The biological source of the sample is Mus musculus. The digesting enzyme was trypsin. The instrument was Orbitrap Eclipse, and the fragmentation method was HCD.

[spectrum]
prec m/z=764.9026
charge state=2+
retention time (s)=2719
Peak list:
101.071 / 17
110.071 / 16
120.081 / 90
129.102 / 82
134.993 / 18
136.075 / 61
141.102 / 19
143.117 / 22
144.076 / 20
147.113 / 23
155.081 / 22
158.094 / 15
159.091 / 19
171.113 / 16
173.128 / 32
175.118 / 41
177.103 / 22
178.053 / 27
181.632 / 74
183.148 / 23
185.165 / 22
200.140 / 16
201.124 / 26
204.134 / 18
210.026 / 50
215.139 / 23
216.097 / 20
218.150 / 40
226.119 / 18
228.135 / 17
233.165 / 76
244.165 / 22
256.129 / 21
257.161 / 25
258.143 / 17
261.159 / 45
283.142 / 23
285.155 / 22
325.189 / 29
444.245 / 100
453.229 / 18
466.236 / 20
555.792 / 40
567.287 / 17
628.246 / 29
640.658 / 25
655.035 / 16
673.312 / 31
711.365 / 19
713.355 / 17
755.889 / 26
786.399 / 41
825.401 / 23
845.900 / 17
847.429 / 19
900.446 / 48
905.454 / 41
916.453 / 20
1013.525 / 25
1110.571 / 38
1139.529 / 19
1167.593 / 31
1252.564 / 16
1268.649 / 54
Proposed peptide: FLTGPLNLNDPEAK - confident
PTMs: none
Elemental formula: C69H109N17O22
Matched intensity: 46%
Bond coverage: 10 of 13
Protein's organism: Mus musculus
Peak assignments:
immonium F 120.081
y1-H2O 129.102
y1 147.113
y2-H2O 200.140
y2-NH3 201.124
y2 218.150
a2 233.165
internal TGP 256.129
b2 261.159
internal PLN 325.189
y4 444.245
y10^2 555.792
y6 673.312
p-H2O^2 755.889
y7 786.399
y8 900.446
y9 1013.525
y10 1110.571
y11 1167.593
y12 1268.649